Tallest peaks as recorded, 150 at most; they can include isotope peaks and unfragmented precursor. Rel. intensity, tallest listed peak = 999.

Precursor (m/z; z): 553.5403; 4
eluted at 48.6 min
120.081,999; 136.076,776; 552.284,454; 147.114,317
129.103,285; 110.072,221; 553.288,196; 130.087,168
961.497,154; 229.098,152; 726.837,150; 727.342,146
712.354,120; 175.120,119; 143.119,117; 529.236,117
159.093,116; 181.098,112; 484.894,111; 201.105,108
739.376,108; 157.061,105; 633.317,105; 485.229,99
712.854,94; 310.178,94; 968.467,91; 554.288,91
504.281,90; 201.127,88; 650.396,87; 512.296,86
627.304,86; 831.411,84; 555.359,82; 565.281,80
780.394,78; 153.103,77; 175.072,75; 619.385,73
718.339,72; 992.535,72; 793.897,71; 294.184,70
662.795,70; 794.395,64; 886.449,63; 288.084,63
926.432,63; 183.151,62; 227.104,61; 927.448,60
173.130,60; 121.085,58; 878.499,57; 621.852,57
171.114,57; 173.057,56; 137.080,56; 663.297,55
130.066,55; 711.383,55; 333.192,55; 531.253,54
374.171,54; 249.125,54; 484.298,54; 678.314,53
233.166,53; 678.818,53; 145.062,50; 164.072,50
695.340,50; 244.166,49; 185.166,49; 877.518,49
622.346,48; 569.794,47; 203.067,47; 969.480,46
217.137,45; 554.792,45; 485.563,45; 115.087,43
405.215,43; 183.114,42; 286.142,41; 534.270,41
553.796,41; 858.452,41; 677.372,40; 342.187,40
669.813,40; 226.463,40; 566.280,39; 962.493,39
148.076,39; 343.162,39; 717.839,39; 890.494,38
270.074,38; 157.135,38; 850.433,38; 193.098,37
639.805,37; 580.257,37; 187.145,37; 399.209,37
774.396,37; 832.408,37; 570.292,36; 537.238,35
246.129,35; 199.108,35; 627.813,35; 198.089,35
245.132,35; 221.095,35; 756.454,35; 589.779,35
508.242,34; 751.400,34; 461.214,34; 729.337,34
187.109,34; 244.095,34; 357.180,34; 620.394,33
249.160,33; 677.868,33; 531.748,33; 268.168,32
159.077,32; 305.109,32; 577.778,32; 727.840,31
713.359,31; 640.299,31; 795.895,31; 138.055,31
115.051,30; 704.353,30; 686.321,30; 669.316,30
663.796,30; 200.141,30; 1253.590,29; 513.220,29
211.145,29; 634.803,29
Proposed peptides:
1. LGIPMIYGIDAVHGHNNVYK | firm, 99%
Theoretical neutral mass: 2210.1306 Da; Precursor mass error: +0.7 ppm; Matched intensity: 30%; Cleavages seen: 12 of 19; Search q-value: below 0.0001; Stretches of unproven order: L1-G2, I3-M5, G8-I9, H15-V18
Peak identities:
110.072 → immonium H
129.103 → y(1)-H2O
130.087 → y(1)-NH3
136.076 → immonium Y
137.080 → immonium Y 13C
143.119 → a(2)
147.114 → y(1)
153.103 → b(2)-H2O
171.114 → b(2)
268.168 → internal GIP
286.142 → internal GID
310.178 → y(2)
342.187 → internal IPM
357.180 → internal GIDA
399.209 → internal GIPM
484.298 → a(5)
512.296 → b(5)
534.270 → y(9)^2+
569.794 → y(10)^2+
570.292 → y(10)^2+ 13C
627.304 → y(11)^2+
712.354 → y(13)^2+
712.854 → y(13)^2+ 13C
713.359 → y(13)^2+ 13C2
774.396 → y(6)
793.897 → y(14)^2+
794.395 → y(14)^2+ 13C
831.411 → y(7)
832.408 → y(7) 13C
850.433 → y(15)^2+
968.467 → y(8)
1253.590 → y(11)

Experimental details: Proteolysis was carried out with trypsin. Fragmentation was carried out by HCD.